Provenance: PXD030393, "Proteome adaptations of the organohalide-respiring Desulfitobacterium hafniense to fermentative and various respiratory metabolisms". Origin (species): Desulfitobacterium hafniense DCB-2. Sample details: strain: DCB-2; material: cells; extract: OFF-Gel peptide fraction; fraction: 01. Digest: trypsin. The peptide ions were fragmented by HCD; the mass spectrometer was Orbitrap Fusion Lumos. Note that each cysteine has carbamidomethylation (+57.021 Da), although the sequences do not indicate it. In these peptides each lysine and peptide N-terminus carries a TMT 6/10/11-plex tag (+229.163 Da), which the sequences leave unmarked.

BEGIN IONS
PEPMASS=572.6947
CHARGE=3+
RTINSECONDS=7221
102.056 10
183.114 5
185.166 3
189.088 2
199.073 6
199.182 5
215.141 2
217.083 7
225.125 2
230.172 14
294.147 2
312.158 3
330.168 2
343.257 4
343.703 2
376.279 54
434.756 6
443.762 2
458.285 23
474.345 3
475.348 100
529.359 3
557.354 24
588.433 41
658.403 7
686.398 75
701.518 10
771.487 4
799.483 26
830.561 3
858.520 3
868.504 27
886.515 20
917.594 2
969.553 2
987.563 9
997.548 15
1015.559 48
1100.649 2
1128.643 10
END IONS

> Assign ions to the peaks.
376.28 y1; 475.35 y2; 588.43 y3; 701.52 y4; 830.56 y5; 917.59 y6; 343.26 b1; 458.29 b2; 557.35 b3; 686.40 b4; 799.48 b5; 886.52 b6; 1015.56 b7; 1128.64 b8; 868.50 b6-H2O; 997.55 b7-H2O; 529.36 a3; 658.40 a4; 771.49 a5; 858.52 a6; 987.56 a7; 1100.65 a8; 189.09 internal SE-CO; 199.07 internal SE-H2O; 217.08 internal SE; 312.16 internal ELS-H2O; 330.17 internal ELS; 102.06 imm. E; 230.17 intact tag

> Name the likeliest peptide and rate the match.
LDVELSELIVK, high

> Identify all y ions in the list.
y1, y2, y3, y4, y5 and y6.

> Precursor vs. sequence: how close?
That is an error of +7.9 ppm, since the calculated m/z is 572.6902.

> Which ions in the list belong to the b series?
b1, b2, b3, b4, b5, b6, b7 and b8.

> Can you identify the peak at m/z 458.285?
The signal at m/z 458.285 corresponds to b2, namely the first 2 residues (LD), charge 1+.